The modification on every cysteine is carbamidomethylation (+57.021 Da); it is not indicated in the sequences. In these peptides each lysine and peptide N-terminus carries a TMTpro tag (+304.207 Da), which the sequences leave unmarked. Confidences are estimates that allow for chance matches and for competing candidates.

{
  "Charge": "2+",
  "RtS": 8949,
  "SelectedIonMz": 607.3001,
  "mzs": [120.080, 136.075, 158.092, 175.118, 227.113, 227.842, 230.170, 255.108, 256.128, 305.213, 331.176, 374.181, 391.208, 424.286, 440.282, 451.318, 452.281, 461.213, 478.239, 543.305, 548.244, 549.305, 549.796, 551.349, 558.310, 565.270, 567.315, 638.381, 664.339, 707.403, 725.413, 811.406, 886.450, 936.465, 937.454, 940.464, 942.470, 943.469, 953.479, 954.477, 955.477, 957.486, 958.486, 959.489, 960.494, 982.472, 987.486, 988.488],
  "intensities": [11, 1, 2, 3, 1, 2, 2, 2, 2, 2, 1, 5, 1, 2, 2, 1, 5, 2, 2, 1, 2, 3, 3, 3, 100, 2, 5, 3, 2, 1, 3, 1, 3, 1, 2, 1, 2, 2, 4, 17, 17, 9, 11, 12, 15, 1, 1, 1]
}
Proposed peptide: FVSSFS(ph)R
Estimated probability: 95%
PTMs: phosphorylation on S6
Formula: C46[13C]7H82N11[15N]2O17P
Calculated monoisotopic mass: 1212.5865 Da
Precursor error: -0.7 ppm
Cleavages seen: 5 of 6
Organism: Homo sapiens
Observed mass: 1212.586 Da
Order not shown by the fragments: F5-S6
What each peak is: 175.118 y1; 452.281 b1; 551.349 b2; 638.381 b3; 725.413 b4; 158.092 y1-NH3; 391.208 y3-H3PO4; 478.239 y4-H3PO4; 565.270 y5-H3PO4; 664.339 y6-H3PO4; 707.403 b4-H2O; 424.286 a1; 558.310 parent-H3PO4++; 120.080 F immonium; 305.213 tag ion

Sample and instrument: The sample analysed here came from Homo sapiens. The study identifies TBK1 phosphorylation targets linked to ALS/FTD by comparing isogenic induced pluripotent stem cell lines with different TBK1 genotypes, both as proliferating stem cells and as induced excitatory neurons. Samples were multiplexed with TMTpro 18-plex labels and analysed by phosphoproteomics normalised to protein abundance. Conditions of this sample: method: TMTpro 18-plex, Orbitrap HCD MS2. Enzymatic digestion was performed using trypsin. MS/MS fragmentation: HCD.